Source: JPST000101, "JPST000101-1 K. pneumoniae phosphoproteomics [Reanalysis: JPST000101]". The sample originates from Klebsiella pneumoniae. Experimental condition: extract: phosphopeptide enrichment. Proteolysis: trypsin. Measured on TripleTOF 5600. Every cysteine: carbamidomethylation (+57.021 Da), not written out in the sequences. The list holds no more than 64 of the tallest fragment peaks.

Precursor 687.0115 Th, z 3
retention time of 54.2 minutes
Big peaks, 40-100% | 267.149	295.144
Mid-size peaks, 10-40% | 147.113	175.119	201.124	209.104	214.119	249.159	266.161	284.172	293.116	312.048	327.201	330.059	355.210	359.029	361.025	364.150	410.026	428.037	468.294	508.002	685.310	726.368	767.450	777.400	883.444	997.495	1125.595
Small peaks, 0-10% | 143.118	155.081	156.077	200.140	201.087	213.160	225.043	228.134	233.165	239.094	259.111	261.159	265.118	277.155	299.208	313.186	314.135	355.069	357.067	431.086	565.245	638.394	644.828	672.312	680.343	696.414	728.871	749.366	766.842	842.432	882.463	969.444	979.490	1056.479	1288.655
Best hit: FFIYEAYKDDEAVLAHK, very strong
Mods: none; Formula: C98H139N21O28; Theoretical neutral mass: 2058.0098 Da; Mass error: +1.4 ppm; Intensity explained: 40%; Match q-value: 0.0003; Organism: Klebsiella pneumoniae; Observed mass: 2058.013 Da
Labelled peaks: {"147.113": "y1", "266.161": "y2-H2O", "267.149": "a2", "284.172": "y2", "295.144": "b2", "355.210": "y3", "364.150": "int. YEA", "468.294": "y4", "638.394": "y6", "644.828": "y11++", "680.343": "y12++", "767.450": "y7", "882.463": "y8", "979.490": "y9-H2O", "997.495": "y9", "1125.595": "y10", "1288.655": "y11"}